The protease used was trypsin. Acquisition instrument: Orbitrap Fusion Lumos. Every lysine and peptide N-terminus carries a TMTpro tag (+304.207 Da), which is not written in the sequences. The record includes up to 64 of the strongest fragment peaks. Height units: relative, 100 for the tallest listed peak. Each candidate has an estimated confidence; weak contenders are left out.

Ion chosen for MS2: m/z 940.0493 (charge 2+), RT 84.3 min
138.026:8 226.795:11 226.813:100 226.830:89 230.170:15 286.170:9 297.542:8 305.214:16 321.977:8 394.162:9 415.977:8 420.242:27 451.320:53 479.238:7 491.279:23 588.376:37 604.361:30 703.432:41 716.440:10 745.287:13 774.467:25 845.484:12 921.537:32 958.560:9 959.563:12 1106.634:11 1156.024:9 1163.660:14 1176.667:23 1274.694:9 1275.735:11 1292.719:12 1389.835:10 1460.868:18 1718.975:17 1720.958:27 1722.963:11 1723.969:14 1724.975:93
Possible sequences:
1) DALVAFLEQHK	confident, 99%
Modified residues: only the fixed ones
Elemental formula: C74[13C]14H141N17[15N]4O23
Precursor error: -1.1 ppm
Bond coverage: 10 of 10
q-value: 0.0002
Measured neutral mass: 1878.084 Da
Residues the ladder does not order: none
Peak identities:
- 451.320: y1
- 588.376: y2
- 716.440: y3
- 845.484: y4
- 958.560: y5
- 1176.667: y7
- 1275.735: y8
- 420.242: b1
- 491.279: b2
- 604.361: b3
- 703.432: b4
- 774.467: b5
- 921.537: b6
- 1163.660: b8
- 1274.694: b9-NH3
- 305.214: cleaved tag